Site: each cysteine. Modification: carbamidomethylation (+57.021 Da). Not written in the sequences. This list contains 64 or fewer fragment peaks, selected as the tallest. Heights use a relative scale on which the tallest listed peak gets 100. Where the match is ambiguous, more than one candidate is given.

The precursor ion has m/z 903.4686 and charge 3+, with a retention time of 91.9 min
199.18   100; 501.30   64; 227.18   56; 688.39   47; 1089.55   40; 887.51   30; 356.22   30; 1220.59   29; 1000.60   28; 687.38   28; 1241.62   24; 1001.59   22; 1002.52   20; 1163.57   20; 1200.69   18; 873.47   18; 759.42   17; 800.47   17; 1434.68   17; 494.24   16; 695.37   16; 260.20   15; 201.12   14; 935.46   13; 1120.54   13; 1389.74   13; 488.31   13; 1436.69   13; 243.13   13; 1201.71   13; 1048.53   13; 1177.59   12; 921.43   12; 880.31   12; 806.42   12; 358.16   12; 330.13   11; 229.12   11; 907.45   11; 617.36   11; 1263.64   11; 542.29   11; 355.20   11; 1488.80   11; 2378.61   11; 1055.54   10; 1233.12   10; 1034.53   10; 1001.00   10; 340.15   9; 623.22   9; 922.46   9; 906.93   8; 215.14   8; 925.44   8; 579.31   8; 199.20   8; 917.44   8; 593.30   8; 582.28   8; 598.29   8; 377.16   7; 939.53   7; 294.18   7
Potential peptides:
  LIELDAIQHQLDVMSENAAEEVLK (99%)
Modified residues: none; Precursor mass error: +3.7 ppm; Bond coverage: 15 of 23; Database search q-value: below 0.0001; Precursor neutral mass: 2707.384 Da; Order not shown by the fragments: D5-Q8, H9-L11, E21-V22, L23-K24
Ion assignments:
199.18 → a2+
201.12 → int(LD-CO)
215.14 → int(IE-CO)
227.18 → b2+
229.12 → int(LD)
243.13 → int(IE)
260.20 → y2+
330.13 → int(AEE)
340.15 → int(ELD-H2O)
356.22 → b3+
358.16 → int(ELD)
488.31 → y4+
494.24 → int(HQLD)
617.36 → y5+
688.39 → y6+
695.37 → b12++
759.42 → y7+
873.47 → y8+
906.93 → y16++
1002.52 → y9+
1089.55 → y10+
1120.54 → y20++
1220.59 → y11+
1233.12 → y22-NH3++
1241.62 → y22++
1389.74 → b12+
1434.68 → y13+
1488.80 → b13+
Likely also present: MSSDMAQELQDTGITVISLWPSAVK [z=3] - y5+ 501.30, b6+ 623.22, y6+ 687.38, y7+ 800.47, y8+ 887.51

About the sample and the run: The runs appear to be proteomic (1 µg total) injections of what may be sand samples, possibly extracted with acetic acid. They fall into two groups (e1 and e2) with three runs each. Peptides were generated by digestion with trypsin. Peptides were fragmented with HCD.